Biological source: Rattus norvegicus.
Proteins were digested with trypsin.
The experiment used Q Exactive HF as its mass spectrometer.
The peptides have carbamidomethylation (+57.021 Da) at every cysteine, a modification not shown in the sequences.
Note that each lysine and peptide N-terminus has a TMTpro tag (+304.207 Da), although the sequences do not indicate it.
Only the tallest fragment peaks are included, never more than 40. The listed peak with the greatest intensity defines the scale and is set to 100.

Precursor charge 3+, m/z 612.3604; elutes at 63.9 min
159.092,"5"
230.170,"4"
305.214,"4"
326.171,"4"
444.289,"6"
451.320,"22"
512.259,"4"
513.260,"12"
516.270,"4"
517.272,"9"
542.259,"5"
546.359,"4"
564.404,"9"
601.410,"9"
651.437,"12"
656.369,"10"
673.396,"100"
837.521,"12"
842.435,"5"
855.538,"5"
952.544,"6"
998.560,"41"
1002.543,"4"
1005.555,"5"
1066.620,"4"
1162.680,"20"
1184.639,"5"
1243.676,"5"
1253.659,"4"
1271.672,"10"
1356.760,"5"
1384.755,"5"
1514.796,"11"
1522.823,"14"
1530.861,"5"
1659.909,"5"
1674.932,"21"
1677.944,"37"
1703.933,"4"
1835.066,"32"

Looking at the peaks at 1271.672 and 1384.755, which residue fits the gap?
Gap of 113.083 observed, consistent with residue mass 113.084 for leucine or isoleucine (L/I).

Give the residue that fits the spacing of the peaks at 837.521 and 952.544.
Observed difference: 115.023. Matching residue: aspartate (D). Residue mass: 115.027.

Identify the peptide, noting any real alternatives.
#1 RPDPIDWSLK - very high, 99%

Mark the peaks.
{"451.320": "y(1)", "564.404": "y(2)", "651.437": "y(3)", "837.521": "y(4)", "952.544": "y(5)", "1162.680": "y(7)", "673.396": "b(3)", "998.560": "b(6)", "1184.639": "b(7)", "1271.672": "b(8)", "1384.755": "b(9)", "1356.760": "y(9)-18", "656.369": "b(3)-17", "1253.659": "b(8)-18", "1243.676": "a(8)", "1835.066": "precursor", "326.171": "internal-DPI", "159.092": "Imm-W", "305.214": "whole tag"}

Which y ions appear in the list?
y1, y2, y3, y4, y5 and y7.

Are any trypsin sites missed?
No missed cleavages.

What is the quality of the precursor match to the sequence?
The theoretical value, m/z 612.3605, yields a relative error of -0.2 ppm.